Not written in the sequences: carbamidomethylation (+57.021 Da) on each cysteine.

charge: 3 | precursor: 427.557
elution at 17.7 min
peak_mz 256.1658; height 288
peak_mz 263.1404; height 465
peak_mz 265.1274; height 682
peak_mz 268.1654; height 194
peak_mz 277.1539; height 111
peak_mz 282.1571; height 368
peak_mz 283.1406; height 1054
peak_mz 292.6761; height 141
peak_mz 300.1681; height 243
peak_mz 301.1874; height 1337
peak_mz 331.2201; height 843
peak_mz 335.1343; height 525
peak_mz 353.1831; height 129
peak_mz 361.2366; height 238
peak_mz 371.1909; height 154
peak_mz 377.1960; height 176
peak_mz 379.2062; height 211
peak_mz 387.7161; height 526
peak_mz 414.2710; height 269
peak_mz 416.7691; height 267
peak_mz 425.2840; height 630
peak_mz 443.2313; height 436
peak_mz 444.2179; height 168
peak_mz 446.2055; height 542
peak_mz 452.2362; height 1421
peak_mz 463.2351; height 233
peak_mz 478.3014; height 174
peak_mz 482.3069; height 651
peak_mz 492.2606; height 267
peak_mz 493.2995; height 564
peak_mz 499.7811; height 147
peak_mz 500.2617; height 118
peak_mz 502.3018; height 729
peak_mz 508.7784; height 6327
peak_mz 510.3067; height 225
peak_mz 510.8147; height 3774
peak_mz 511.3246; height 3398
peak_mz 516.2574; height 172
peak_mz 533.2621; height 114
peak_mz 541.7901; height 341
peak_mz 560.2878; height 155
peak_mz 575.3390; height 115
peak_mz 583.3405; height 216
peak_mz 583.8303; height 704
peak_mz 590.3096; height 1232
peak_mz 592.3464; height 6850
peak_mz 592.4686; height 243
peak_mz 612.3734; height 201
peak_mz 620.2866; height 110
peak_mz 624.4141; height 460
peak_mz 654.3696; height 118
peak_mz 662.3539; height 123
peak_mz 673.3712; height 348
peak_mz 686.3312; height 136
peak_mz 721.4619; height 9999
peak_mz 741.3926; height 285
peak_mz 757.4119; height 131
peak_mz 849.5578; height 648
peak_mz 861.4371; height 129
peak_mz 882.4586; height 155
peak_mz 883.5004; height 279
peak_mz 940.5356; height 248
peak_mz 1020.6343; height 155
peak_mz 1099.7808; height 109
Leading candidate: TYLEQLSDRR
Estimated probability: 99%
PTMs: none
Formula: C54H89N17O19
Cleavages seen: 5 of 9
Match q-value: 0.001
Protein match: Cyclic nucleotide-binding domain protein (MXAN_2521, Q1D9D3)
Protein's organism: Myxococcus xanthus
Precursor neutral mass: 1279.649 Da
Residues the ladder does not order: Q5-D8
Peaks accounted for:
* 508.7784 = y8++
* 452.2362 = y7++
* 590.3096 = y9++
* 331.2201 = y2
* 387.7161 = y6++
* 443.2313 = y7-H2O++
* 516.2574 = y4-NH3
* 371.1909 = int(LEQ)
* 353.1831 = int(LEQ-H2O)
* 500.2617 = y8-NH3++
Likely co-fragmented peptide: VYGNKPLPIGPK, 3+, precursor 428.25. Ions: b2 263.1404, y3 301.1874, y4 414.2710, y5 511.3246, y7 721.4619, y8 849.5578

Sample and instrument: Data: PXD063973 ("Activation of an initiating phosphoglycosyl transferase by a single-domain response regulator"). Organism of origin: Myxococcus xanthus DK 1622. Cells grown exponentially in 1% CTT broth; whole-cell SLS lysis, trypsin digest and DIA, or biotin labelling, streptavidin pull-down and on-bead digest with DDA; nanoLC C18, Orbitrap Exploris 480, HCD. Sample conditions: strain: DK1622 background; material: cells. The digesting enzyme was trypsin. Note that the data were acquired on Orbitrap Exploris 480 with HCD fragmentation.